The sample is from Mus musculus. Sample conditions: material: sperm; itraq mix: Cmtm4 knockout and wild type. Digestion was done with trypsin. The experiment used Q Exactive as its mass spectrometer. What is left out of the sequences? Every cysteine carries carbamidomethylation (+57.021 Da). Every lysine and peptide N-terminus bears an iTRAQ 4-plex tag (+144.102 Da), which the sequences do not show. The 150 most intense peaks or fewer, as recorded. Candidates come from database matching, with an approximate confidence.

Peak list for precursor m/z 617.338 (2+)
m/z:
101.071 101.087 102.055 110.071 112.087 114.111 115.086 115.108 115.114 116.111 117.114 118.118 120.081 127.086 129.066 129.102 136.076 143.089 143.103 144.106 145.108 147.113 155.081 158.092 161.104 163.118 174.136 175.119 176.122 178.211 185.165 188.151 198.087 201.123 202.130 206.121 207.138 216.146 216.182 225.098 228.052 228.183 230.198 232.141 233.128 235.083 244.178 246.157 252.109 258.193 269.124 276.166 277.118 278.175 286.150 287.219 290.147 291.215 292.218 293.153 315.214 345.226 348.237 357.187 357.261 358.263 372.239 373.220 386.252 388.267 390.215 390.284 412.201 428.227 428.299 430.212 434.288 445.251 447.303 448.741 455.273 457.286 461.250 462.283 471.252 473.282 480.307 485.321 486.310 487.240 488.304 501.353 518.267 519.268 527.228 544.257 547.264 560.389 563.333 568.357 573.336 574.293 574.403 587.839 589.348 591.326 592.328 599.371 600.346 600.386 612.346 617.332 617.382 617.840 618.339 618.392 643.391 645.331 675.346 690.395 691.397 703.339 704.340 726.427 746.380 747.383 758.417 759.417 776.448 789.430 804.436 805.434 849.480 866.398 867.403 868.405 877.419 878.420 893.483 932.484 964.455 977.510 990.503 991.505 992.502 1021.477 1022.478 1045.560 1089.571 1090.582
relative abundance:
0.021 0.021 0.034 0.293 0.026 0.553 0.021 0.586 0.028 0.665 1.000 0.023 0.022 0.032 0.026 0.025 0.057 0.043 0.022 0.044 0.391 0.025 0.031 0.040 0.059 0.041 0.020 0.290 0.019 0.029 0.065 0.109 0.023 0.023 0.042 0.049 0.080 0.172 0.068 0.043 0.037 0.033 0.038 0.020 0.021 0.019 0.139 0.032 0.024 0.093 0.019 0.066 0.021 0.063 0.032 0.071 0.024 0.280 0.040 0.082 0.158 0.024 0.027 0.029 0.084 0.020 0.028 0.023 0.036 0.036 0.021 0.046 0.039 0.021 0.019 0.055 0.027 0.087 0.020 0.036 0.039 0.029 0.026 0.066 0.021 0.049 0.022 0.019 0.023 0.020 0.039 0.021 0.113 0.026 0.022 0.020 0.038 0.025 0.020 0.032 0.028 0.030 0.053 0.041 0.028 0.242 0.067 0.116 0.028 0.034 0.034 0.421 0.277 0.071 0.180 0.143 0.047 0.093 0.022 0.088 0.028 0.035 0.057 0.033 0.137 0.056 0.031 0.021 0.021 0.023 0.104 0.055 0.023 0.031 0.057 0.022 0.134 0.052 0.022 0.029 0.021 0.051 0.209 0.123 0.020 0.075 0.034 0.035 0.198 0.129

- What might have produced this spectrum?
    VLMTAEAAQR | 0.99

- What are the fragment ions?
  101.071 imm Q, 102.055 imm E, 112.087 imm R-NH3, 114.111 reporter, 115.108 reporter, 115.114 reporter, 116.111 reporter, 117.114 reporter, 118.118 reporter 13C, 145.108 whole tag, 158.092 y1-NH3, 175.119 y1, 176.122 y1 13C, 216.182 a1, 244.178 b1, 286.150 y2-NH3, 357.187 y3-NH3, 357.261 b2, 358.263 b2 13C, 428.227 y4-NH3, 430.212 y8-H2O^2, 445.251 y4, 487.240 y9-NH3^2, 488.304 b3, 574.293 y5, 589.348 b4, 645.331 y6, 746.380 y7, 747.383 y7 13C, 789.430 b6, 877.419 y8, 878.420 y8 13C, 990.503 y9, 991.505 y9 13C, 992.502 y9 13C2

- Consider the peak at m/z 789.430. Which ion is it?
  What appears at m/z 789.430 is b6, namely the first 6 residues (VLMTAE), charge 1+.

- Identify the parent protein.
  Acetyl-CoA acetyltransferase, mitochondrial (Acat1, Q8QZT1), residues 291 to 300.

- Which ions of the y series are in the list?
  y1, y4, y5, y6, y7, y8 and y9.